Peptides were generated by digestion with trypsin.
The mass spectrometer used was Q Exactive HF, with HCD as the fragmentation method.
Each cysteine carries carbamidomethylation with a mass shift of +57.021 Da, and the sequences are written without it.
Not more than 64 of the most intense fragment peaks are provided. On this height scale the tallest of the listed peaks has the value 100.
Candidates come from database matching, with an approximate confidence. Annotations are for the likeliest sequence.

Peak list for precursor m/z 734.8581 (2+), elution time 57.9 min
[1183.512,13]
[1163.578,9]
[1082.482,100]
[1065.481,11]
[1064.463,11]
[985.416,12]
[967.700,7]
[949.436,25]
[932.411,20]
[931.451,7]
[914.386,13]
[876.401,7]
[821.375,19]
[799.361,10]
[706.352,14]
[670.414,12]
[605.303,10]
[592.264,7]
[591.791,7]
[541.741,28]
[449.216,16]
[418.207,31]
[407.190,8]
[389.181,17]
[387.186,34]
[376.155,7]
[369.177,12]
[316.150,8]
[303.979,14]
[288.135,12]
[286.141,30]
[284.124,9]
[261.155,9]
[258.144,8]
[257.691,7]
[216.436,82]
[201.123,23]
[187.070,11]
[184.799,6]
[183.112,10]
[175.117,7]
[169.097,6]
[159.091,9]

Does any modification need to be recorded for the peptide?
No reportable modification.

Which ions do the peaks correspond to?
261.155: y2
449.216: y4
605.303: y6
706.352: y7
821.375: y8
949.436: y9
1163.578: y11
407.190: b4
932.411: y9-NH3
288.135: b3-H2O
389.181: b4-H2O
258.144: int TGV

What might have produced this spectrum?
GTFTIQDTGVGMNK
Confidence: 0.99
Lower-ranked matches: none in contention

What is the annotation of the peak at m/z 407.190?
m/z 407.190 corresponds to b4, i.e. the first 4 residues (GTFT), charge 1+.

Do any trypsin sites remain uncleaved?
No.

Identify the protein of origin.
Heat shock protein 75 kDa, mitochondrial (trap1, A0A2R8RKV0), residues 230 to 243.